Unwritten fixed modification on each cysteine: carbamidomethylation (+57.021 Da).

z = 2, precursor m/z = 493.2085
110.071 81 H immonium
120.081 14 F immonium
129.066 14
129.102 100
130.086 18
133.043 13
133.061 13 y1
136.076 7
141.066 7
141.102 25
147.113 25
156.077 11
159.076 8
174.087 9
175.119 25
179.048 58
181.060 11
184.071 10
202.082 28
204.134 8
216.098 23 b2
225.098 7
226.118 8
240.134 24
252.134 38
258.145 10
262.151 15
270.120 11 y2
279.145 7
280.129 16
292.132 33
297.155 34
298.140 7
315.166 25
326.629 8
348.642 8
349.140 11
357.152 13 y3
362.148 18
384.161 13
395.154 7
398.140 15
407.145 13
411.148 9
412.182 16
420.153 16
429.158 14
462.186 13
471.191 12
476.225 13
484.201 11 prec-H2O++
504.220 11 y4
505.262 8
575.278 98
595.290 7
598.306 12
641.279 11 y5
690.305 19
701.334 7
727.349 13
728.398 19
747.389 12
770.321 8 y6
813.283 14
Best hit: SQEHFSHN, probable, 90%
Mods: none
Elemental formula: C41H56N14O15
Monoisotopic mass: 984.4050 Da
Precursor error: -2.5 ppm
Explained intensity: 16%
Bond coverage: 6 of 7
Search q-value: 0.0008
Taxon: Bos taurus
Measured neutral mass: 984.402 Da
Residues whose order the peaks leave open: S1-Q2

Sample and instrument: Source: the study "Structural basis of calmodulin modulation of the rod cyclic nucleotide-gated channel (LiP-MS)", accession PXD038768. organism=Bos taurus. Protease for the digest: trypsin. Recorded with HCD fragmentation (instrument: Orbitrap Exploris 480).